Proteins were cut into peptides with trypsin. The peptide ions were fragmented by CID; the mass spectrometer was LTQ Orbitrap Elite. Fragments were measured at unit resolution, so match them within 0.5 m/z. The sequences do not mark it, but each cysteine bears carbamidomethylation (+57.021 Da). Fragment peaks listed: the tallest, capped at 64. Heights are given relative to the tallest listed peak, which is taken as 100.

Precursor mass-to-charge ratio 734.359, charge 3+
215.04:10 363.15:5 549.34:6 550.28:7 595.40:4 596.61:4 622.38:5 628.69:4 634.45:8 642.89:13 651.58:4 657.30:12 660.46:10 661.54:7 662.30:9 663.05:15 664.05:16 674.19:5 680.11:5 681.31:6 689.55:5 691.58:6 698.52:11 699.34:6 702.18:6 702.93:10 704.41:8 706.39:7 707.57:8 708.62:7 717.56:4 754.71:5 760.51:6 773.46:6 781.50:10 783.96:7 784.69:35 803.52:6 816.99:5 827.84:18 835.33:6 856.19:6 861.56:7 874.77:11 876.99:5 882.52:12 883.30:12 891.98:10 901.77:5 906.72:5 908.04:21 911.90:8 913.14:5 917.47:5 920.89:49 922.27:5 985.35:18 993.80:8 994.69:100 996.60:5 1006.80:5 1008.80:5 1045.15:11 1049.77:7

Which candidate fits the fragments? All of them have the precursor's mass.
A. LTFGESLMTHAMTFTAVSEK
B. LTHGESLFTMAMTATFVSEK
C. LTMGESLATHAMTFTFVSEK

It's A: LTFGESLMTHAMTFTAVSEK.

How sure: high, 99%
Identified fragments: 215.04 is b2 | 363.15 is y3 | 634.45 is y6 | 660.46 is b12^2 | 662.30 is y12^2 | 663.05 is y18^3 | 781.50 is y7 | 783.96 is y14^2 | 784.69 is b14^2 | 827.84 is y15^2 | 882.52 is y8 | 891.98 is y16^2 | 920.89 is y17^2 | 993.80 is y18^2